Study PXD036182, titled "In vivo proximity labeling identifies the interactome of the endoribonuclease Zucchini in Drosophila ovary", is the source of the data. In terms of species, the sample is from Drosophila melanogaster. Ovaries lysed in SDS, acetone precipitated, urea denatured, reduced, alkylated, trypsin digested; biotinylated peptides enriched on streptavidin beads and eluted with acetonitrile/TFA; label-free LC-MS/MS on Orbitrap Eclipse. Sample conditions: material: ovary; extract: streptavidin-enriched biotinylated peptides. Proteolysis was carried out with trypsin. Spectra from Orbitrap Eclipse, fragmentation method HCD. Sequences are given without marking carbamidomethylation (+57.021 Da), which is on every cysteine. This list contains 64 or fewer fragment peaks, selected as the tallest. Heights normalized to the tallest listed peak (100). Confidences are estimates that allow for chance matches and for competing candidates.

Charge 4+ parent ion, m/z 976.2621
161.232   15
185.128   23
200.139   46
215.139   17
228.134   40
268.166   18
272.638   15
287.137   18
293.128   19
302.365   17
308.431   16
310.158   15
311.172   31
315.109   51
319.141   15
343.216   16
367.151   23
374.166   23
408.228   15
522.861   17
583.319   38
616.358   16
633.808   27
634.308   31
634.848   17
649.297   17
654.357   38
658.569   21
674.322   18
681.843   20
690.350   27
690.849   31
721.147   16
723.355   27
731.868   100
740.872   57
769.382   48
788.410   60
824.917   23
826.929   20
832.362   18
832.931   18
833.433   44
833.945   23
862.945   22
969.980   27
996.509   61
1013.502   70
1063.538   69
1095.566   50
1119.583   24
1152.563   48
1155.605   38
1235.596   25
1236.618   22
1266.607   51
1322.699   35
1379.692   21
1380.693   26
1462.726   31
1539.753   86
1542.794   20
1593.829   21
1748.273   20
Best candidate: NLTVYREFENLTLALVSSQAIGCNIVNIDAHDLAK
ID confidence: secure, 99%
Alternatives: none in contention
Error: +3.8 ppm | Intensity explained: 64% | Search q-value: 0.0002 | Precursor neutral mass: 3901.019 Da | Order not fixed by the main ion series: N1-L2, T3-E9, L15-V16, S18-A20, G22-C23, N24-I25, N27-I28, H31-K35
Labelled peaks: 583.319: y5; 654.357: y6; 769.382: y7; 996.509: y9; 1095.566: y10; 1322.699: y12; 1539.753: y14; 826.929: y15^2; 969.980: y18^2; 1013.502: y19^2; 1119.583: y21^2; 228.134: b2; 1152.563: b9; 1266.607: b10; 633.808: b10^2; 1379.692: b11; 690.350: b11^2; 740.872: b12^2; 1593.829: b13; 832.931: b14^2; 311.172: b3-18; 681.843: b11-17^2; 1462.726: b12-18; 731.868: b12-18^2; 788.410: b13-18^2; 200.139: a2; 185.128: internal LA; 215.139: internal LT; 287.137: internal SQA; 374.166: internal SSQA; 634.308: b10^2 13C; 690.849: b11^2 13C; 1380.693: b11 13C